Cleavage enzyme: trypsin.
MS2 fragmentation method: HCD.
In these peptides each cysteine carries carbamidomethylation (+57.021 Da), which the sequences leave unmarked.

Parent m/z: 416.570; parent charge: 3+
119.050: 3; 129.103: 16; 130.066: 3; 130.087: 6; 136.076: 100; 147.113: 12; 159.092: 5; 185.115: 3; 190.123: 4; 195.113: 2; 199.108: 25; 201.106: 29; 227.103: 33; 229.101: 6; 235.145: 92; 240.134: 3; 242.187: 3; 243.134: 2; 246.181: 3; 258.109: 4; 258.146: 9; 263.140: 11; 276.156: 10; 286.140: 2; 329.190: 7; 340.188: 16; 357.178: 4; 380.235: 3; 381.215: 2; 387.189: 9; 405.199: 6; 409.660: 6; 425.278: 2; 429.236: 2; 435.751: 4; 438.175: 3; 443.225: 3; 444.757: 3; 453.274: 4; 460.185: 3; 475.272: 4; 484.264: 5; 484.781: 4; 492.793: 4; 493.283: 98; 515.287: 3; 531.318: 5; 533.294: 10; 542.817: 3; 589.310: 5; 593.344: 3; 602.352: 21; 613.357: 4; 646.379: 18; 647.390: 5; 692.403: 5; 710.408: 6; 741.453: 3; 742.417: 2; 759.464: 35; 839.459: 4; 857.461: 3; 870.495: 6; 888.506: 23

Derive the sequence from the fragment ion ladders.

The precursor at m/z 416.570, charge 3+, has a neutral mass of 1246.688 Da.

From a start of water plus a proton (19.018), the y ions read from the C-terminal end:
y1 147.113: +128.095 = K
y2 276.156: +129.043 = E
y3 405.199: +129.043 = E
y4 533.294: +128.095 = K
y5 646.379: +113.085 = L/I
y6 759.464: +113.085 = L/I
y7 888.506: +129.042 = a gap consistent with E
MH+ minus the last y ion: 359.19 = an unresolved gap

That gives <gap 359.19><gap 129.042>LLKEEK; these steps do not settle the rest. Any L could be I.

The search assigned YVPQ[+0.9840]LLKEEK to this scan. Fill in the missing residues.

359.19 = YVP (calculated 359.185)
129.042 = Q[+0.9840] (calculated 129.043)
The whole peptide comes to 1246.681 Da, against 1246.688 measured.

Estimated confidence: 0.99
Explained peaks: {"129.10": "y1-H2O", "130.09": "y1-NH3", "136.08": "Imm-Y", "147.11": "y1", "199.11": "int. PQ[+0.9840]-CO", "227.10": "int. PQ[+0.9840]", "235.15": "a2", "242.19": "int. LK", "243.13": "int. Q[+0.9840]L", "258.15": "y2-H2O", "263.14": "b2", "276.16": "y2", "329.19": "y8+++", "340.19": "int. PQ[+0.9840]L", "380.24": "y6++", "387.19": "y3-H2O", "405.20": "y3", "435.75": "y7-H2O++", "444.76": "y7++", "453.27": "int. PQ[+0.9840]LL", "493.28": "y8++", "515.29": "y4-H2O", "533.29": "y4", "542.82": "y9++", "646.38": "y5", "710.41": "int. PQ[+0.9840]LLKE", "741.45": "y6-H2O", "759.46": "y6", "870.50": "y7-H2O", "888.51": "y7"}